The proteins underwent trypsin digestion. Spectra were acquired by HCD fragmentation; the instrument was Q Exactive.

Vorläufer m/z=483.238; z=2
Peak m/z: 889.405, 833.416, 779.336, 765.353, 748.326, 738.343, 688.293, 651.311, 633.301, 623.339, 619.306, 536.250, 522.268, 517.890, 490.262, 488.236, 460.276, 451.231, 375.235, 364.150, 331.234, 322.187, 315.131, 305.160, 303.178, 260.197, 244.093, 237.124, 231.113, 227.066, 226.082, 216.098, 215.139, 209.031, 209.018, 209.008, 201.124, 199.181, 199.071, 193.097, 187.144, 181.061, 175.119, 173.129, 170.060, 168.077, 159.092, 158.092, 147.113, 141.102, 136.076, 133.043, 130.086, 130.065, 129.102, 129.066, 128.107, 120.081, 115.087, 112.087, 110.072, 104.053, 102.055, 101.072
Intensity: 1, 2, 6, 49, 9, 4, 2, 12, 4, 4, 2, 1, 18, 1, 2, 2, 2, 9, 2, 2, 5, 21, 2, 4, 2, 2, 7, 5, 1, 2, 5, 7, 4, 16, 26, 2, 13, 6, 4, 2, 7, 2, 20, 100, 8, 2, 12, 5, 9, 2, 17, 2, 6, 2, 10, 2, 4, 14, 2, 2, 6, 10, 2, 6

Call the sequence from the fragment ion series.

Precursor: m/z 483.238; charge: 2+; neutral mass: 964.461 Da.

y ions read from the C-terminal end; the starting point is water plus a proton (19.018):
y1 175.119: +156.101 = R
y2 322.187: +147.068 = F
y3 451.231: +129.044 = E
y4 522.268: +71.037 = A
y5 651.311: +129.043 = E
y6 765.353: +114.042 = N
Beyond the last y ion, up to the whole peptide (MH+): 200.12 = a gap consistent with L/I + S, or T + V

Reading, N- to C-terminus: <gap 200.12>NEAEFR (unresolved stretches are given as masses).

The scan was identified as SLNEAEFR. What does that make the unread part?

200.12 Da is SL, whose residues add up to 200.116.
Calculated mass 964.461 Da; observed 964.461 Da.

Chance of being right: 0.99
Peak assignments:
* 175.119 = y1
* 322.187 = y2
* 451.231 = y3
* 522.268 = y4
* 651.311 = y5
* 765.353 = y6
* 201.124 = b2
* 158.092 = y1-NH3
* 305.160 = y2-NH3
* 633.301 = y5-H2O
* 748.326 = y6-NH3
* 173.129 = a2
* 216.098 = internal-NE-CO
* 226.082 = internal-NE-H2O
* 244.093 = internal-NE
* 315.131 = internal-NEA
* 102.055 = immonium E
* 112.087 = immonium R-NH3
* 120.081 = immonium F